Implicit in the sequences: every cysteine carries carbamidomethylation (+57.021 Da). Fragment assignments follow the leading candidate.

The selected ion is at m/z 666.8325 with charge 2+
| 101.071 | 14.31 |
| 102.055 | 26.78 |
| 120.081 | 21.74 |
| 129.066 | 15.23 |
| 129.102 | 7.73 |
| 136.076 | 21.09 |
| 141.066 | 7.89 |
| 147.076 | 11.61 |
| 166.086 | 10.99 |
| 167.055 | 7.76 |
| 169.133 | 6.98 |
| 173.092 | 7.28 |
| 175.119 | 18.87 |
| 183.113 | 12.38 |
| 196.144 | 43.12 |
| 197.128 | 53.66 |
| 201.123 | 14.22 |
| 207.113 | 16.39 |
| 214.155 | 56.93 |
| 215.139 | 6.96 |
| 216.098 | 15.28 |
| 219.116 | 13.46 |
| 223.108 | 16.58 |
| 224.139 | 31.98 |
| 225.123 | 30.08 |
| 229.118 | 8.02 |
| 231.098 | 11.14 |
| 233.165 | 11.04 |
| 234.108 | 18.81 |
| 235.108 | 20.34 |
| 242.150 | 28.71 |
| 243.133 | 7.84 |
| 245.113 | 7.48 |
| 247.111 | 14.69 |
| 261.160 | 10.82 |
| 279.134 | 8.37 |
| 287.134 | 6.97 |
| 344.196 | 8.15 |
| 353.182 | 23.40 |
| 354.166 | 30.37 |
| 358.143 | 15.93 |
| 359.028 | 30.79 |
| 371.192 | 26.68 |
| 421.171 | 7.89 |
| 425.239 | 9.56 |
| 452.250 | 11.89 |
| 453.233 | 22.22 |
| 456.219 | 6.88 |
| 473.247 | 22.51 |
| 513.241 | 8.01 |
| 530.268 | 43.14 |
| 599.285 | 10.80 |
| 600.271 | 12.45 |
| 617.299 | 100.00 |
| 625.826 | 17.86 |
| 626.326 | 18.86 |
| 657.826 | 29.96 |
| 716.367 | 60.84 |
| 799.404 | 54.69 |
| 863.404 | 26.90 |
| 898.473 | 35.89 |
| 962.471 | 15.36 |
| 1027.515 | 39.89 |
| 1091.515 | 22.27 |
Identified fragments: 617.299 b5, 716.367 b6, 214.155 a2, 799.404 y9-CH4SO, 530.268 y6, 1027.515 y11-CH4SO, 898.473 y10-CH4SO, 224.139 b2-H2O, 354.166 b3-NH3, 225.123 b2-NH3, 657.826 precursor-H2O++, 242.150 b2, 863.404 y9, 102.055 immonium E, 371.192 b3, 353.182 b3-H2O, 473.247 y5, 1091.515 y11, 453.233 b4-NH3, 175.119 y1, 962.471 y10, 247.111 internal VM[+15.9949], 101.071 a1, 201.123 internal EV-CO, 219.116 internal VM[+15.9949]-CO, 600.271 b5-NH3, 452.250 b4-H2O, 599.285 b5-H2O, 229.118 internal EV, 513.241 y6-NH3, 243.133 internal LE, 215.139 internal LE-CO, 456.219 y5-NH3
Peptide: QLEVM[+15.9949]VSGPGSGR
Est. probability: 0.99
Calculated monoisotopic mass: 1331.6503 Da
Error: +0.1 ppm
Bond coverage: 8 of 12
From protein: Small ribosomal subunit protein uS11 (rpsK, Q31L29)
Residues: 82-94
Organism: Synechococcus elongatus
Precursor neutral mass: 1331.650 Da

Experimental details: The sample was taken from Synechococcus elongatus PCC 7942 = FACHB-805. Recorded for this sample: strain: PCC 7942; material: isolated thylakoid membranes; genotype: wild type; medium: BG11; treatment: growth light (40 µmol photons m-2 s-1); time: 14 days. Digestion was done with trypsin. Data were collected on Q Exactive.